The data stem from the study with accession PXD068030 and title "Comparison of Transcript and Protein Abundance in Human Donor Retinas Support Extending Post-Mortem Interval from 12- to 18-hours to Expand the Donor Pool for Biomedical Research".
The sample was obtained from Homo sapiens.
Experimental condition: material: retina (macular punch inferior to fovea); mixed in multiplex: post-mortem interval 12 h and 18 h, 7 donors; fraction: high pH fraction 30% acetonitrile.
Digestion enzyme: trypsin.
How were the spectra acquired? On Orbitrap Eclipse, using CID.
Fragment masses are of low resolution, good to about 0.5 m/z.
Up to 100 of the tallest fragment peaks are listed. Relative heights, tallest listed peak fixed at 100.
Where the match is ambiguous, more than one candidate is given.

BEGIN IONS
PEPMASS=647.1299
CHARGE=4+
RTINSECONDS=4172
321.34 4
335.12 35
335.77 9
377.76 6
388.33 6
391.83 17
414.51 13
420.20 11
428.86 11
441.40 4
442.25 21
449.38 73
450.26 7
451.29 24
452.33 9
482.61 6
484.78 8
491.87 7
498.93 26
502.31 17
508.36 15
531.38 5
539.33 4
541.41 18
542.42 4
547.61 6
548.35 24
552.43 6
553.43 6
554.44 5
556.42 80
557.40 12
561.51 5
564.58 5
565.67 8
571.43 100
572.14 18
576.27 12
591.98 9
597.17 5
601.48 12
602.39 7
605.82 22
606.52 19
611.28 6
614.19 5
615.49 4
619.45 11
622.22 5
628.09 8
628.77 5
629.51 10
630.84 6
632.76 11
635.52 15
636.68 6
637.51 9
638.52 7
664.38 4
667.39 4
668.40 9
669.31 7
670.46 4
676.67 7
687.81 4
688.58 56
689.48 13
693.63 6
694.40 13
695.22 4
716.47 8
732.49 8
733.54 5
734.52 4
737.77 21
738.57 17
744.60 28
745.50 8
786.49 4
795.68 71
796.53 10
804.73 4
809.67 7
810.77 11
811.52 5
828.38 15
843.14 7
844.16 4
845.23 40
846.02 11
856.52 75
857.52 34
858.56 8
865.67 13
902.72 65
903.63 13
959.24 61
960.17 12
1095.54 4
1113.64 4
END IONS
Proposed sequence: (tmtpro)-HVQIDVDVSK(tmtpro)PDLTAALR
Confidence: 99%
Mods: a TMTpro tag on the N-terminus and a TMTpro tag on K10; Chemical formula: C102[13C]14H195N27[15N]4O34; Share of listed intensity explained: 47%; Bond coverage: 10 of 17; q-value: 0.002; Source protein: Vimentin (VIM, P08670); Protein positions: 253-270; Species: Homo sapiens
Peaks accounted for:
335.12  b3 2+
391.83  b4 2+
428.86  y8 2+
442.25  b1
449.38  b5 2+
498.93  b6 2+
531.38  y5
541.41  b2
542.42  b2 isotope
556.42  b7 2+
605.82  b8 2+
688.58  y10 2+
795.68  y12 2+
845.23  y13 2+
856.52  y8
857.52  y8 isotope
865.67  b10 2+
902.72  y14 2+
959.24  y15 2+